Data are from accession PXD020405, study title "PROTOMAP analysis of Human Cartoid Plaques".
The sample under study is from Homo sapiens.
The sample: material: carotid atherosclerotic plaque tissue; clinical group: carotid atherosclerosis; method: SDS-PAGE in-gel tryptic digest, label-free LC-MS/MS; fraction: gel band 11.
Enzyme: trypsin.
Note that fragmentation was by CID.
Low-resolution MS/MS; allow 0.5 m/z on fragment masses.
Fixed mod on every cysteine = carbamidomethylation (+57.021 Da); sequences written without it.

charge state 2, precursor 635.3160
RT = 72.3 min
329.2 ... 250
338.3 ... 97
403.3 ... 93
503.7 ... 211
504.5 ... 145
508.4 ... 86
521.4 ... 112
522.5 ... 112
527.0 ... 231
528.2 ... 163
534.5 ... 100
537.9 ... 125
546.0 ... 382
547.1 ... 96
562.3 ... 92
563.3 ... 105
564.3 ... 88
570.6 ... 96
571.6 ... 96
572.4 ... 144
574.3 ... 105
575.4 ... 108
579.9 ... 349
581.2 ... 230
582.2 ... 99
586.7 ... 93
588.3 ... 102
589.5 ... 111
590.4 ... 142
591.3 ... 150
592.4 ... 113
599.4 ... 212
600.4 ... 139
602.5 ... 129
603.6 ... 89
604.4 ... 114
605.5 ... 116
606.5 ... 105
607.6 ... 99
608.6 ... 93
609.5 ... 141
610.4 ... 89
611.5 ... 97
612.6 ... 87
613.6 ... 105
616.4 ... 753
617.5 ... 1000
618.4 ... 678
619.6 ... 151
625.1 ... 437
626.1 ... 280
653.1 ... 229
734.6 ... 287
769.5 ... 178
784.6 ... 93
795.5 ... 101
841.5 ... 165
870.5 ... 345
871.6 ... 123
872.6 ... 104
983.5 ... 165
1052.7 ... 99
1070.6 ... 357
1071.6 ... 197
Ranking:
1. AQSLTCTGLYR: 0.99
Modifications: only the fixed ones
Molecular formula: C53H88N16O18S
Error: -0.7 ppm
Backbone bonds with an ion: 7 of 10
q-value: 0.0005
Organism: Homo sapiens
Residues whose order the peaks leave open: A1-Q2, G8-L9, Y10-R11
Ion assignments:
1070.6  y9
870.5  y7
1071.6  y9+i
769.5  y6
983.5  y8
609.5  y5
871.6  y7+i
338.3  y2
508.4  y4